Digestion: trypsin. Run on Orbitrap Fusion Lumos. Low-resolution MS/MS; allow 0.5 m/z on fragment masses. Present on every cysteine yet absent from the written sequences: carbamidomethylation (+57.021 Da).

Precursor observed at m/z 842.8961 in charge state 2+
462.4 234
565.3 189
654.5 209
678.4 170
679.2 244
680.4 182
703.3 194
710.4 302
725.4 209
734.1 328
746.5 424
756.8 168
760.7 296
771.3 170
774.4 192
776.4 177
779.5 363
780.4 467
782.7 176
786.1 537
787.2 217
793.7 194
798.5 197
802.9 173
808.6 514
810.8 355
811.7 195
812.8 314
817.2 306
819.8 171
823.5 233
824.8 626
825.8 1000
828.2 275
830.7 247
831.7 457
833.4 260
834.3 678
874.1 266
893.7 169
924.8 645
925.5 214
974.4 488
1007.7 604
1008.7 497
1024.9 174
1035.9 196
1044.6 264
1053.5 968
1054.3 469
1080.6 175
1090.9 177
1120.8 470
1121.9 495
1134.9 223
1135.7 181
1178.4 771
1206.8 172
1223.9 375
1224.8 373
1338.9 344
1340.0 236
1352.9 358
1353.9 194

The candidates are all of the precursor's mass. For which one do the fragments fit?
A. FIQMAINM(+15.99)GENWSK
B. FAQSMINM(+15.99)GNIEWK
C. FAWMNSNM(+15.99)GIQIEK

B
b and y ions that find a matching peak: 0 for A, 11 for B and 3 for C.

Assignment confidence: confident
Matched peaks:
462.4 y_3
565.3 b_5
678.4 b_6
734.1 y_12++
746.5 y_6
834.3 parent-H2O++
893.7 y_7
1007.7 y_8
1120.8 y_9
1206.8 b_11-NH3
1223.9 b_11
1338.9 y_11
1340.0 y_11 13C
1352.9 b_12
1353.9 b_12 13C